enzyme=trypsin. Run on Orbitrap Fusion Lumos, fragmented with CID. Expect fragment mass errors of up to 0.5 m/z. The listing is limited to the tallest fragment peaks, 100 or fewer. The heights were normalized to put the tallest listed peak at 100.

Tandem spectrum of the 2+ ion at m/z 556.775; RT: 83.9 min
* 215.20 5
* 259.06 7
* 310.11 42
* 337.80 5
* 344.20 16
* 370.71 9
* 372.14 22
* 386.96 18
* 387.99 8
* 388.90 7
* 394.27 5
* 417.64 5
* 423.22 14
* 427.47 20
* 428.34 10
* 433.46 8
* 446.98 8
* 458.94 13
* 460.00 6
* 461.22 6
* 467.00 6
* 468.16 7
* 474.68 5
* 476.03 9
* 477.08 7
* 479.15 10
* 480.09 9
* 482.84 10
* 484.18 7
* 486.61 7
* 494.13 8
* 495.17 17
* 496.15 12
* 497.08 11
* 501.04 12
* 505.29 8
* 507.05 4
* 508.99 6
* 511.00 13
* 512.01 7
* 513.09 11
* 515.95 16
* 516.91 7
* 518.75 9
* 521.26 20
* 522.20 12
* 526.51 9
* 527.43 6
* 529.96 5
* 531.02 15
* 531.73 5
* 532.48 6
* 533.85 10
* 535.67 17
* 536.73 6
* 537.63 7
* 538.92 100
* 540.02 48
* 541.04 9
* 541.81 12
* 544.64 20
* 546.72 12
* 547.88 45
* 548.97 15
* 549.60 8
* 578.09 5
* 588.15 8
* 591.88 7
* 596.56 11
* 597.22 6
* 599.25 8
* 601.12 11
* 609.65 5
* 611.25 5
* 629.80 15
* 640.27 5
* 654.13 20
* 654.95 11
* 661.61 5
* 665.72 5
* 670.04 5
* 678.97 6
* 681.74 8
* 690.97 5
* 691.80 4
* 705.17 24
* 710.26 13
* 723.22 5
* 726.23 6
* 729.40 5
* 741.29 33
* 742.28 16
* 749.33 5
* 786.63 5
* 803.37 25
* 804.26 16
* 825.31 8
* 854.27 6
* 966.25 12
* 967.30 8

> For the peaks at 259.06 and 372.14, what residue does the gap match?
Gap 113.08: leucine or isoleucine (L/I), residue mass 113.08.

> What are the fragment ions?
259.06: b2 | 310.11: y2 | 344.20: a3 | 372.14: b3 | 423.22: y3 | 547.88: parent-18(2+) | 601.12: b5-18 | 654.13: y5 | 654.95: y5 13C | 723.22: y6-18 | 741.29: y6 | 742.28: y6 13C | 803.37: b7 | 804.26: b7 13C

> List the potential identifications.
1. [-17.0265]-QFISC[+57.0215]AIYK - 99%

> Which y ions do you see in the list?
y2, y3, y5 and y6.

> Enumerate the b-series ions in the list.
b2, b3 and b7.

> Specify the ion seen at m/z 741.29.
The ion at m/z 741.29 is y6, corresponding to the last 6 residues (SCAIYK), charge 1+.